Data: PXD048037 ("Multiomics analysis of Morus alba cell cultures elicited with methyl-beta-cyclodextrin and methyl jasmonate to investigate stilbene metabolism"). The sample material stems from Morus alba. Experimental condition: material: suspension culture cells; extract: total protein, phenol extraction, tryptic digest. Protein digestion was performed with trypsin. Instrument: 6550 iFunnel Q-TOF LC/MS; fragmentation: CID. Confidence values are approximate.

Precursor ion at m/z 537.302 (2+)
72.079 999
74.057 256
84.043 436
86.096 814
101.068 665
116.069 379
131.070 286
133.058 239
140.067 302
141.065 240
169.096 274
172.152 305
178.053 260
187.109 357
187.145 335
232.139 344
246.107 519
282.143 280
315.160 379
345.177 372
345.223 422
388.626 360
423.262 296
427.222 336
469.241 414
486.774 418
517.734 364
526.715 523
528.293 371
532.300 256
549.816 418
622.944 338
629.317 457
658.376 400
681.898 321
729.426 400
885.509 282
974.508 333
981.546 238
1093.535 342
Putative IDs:
1. VSASAIEQIR (0.90)
Chemical formula: C45H80N14O16; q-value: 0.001; Observed mass: 1072.589 Da; Order taken from the database: A3-S4, I6-R10
Peaks accounted for: imm V (72.079), imm E-H2O (84.043), imm L/I (86.096), b2-H2O (169.096), b2 (187.109), internal SAS (246.107), b4 (345.177), prec-H2O++ (528.293), y5 (658.376), y6 (729.426), y9 (974.508)